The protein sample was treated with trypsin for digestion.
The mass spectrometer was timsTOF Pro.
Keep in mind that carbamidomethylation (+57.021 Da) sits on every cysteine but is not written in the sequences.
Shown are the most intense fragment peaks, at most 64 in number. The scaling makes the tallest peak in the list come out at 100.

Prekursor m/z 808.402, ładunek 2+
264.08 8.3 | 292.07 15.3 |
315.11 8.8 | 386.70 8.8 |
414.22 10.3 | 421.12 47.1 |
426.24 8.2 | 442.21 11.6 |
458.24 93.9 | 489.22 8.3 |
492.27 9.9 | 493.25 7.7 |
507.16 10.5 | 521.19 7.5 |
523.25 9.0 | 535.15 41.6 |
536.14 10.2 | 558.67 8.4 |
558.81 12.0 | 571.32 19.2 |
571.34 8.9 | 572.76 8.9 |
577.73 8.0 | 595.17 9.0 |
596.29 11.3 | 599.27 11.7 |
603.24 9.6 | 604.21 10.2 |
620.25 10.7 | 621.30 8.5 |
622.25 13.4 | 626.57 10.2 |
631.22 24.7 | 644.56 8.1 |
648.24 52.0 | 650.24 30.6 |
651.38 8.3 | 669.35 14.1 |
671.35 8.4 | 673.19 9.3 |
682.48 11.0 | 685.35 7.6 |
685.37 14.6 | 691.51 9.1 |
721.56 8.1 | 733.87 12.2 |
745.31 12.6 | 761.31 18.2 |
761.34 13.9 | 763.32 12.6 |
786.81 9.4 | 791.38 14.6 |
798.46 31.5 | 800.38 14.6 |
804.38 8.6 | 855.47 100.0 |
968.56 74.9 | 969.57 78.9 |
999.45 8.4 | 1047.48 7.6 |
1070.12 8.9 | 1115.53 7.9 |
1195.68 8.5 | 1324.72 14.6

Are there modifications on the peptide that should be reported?
None.

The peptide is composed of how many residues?
It contains 13 residues.

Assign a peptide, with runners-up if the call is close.
CMENILGLNLPWR
Certainty: 99%

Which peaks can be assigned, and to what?
y3 at 458.24, y4 at 571.34, y5 at 685.37, y6 at 798.46, y7 at 855.47, y8 at 968.56, y10 at 1195.68, y11 at 1324.72, b2 at 292.07, b3 at 421.12, b4 at 535.15, b5 at 648.24, b6 at 761.34, b5-NH3 at 631.22, a2 at 264.08, a4 at 507.16, a5 at 620.25, y8 isotope at 969.57

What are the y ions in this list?
y3, y4, y5, y6, y7, y8, y10 and y11.

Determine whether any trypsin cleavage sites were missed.
None were missed.

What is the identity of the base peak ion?
m/z 855.47 is due to y7, that is, the last 7 residues (GLNLPWR), charge 1+.

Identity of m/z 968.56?
The peak at m/z 968.56 is assigned to y8, which represents the last 8 residues (LGLNLPWR), charge 1+.